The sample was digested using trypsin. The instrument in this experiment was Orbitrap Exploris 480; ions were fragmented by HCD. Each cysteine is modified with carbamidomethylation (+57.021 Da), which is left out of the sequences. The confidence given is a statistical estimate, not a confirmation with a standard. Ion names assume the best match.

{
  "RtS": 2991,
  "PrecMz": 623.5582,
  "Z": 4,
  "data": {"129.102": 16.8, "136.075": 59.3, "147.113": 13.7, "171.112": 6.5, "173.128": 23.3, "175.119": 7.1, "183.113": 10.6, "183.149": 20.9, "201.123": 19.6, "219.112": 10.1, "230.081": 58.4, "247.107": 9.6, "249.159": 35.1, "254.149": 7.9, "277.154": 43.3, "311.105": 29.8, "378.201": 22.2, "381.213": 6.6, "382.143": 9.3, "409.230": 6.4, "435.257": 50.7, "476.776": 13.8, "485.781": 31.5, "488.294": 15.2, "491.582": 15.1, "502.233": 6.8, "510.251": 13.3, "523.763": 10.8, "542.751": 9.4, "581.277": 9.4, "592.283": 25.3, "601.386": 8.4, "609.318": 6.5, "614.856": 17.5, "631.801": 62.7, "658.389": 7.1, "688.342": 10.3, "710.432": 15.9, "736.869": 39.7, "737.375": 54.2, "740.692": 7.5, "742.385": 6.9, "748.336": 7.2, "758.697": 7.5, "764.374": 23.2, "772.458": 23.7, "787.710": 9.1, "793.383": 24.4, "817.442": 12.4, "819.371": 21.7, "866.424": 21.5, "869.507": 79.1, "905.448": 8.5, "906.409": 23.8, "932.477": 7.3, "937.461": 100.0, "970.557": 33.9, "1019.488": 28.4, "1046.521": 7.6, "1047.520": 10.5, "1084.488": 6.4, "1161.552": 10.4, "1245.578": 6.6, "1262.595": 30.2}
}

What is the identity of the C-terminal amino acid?
Arginine, written R.

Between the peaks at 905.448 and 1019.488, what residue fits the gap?
Spacing 114.040 -> asparagine (N), residue mass 114.043.

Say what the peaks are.
175.119 y1
488.294 y4
409.230 y7(2+)
932.477 y8
1046.521 y9
523.763 y9(2+)
1161.552 y10
581.277 y10(2+)
1262.595 y11
631.801 y11(2+)
688.342 y12(2+)
736.869 y13(2+)
491.582 y13(3+)
740.692 y20(3+)
764.374 y21(3+)
793.383 y22(3+)
201.123 b2
742.385 b8
905.448 b9
1019.488 b10
510.251 b10(2+)
1245.578 y11-17
866.424 y15-18(2+)
183.113 b2-18
254.149 b3-18
173.128 a2
136.075 immonium Y
737.375 y13(2+) M+1

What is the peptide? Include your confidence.
LSAAGRGEYNPITDNDSELGKQR (confident)
Probable second peptide in the scan: YLTPPSVDVKK [z=2] - y1 147.113, b2 277.154, b3 378.201, y7 772.458, y8 869.507, y9 970.557